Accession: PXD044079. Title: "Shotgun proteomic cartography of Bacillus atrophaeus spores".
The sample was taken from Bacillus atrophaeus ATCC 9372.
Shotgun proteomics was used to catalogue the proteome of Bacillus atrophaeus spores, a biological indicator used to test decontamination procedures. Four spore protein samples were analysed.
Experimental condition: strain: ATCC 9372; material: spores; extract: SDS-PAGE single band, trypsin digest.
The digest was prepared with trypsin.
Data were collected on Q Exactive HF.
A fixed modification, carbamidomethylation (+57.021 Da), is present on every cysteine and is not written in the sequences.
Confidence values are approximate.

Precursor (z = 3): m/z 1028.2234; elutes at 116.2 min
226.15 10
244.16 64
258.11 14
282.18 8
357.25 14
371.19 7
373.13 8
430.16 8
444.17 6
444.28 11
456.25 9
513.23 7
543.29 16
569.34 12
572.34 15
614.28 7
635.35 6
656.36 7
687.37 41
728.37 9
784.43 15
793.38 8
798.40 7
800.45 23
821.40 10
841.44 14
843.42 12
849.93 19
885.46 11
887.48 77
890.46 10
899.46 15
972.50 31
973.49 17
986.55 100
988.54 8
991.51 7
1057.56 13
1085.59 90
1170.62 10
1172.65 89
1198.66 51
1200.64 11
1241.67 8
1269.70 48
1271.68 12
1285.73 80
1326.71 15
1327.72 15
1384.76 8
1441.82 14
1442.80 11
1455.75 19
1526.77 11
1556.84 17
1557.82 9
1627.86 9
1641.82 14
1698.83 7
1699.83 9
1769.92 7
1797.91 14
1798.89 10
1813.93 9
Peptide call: LRGELSQGMILAGEADGVLSVVSIDQSLPK
Reliability: 99%
Next best: none found
Formula: C133H228N36O45S
Theoretical neutral mass: 3081.6380 Da
Precursor mass error: +3.4 ppm
Precursor neutral mass: 3081.648 Da
Fragment matches:
226.15  y2-H2O
244.16  y2
258.11  internal-AGE
357.25  y3
371.19  internal-LAGE
373.13  internal-GEAD
444.28  y4
456.25  b4
543.29  b10^2
569.34  b5
572.34  y5
635.35  b12^2
656.36  b6
687.37  y6
728.37  b14^2
784.43  b7
800.45  y7
821.40  b16^2
841.44  b8
849.93  b17^2
887.48  y8
890.46  b18-H2O^2
899.46  b18^2
972.50  b9
986.55  y9
1085.59  b10
1172.65  y11
1198.66  b11
1269.70  b12
1285.73  y12
1326.71  b13
1327.72  b13 M+1
1441.82  y14
1455.75  b14
1526.77  b15
1556.84  y15
1627.86  y16
1641.82  b16
1698.83  b17
1699.83  b17 M+1
1769.92  a18
1797.91  b18
1813.93  y18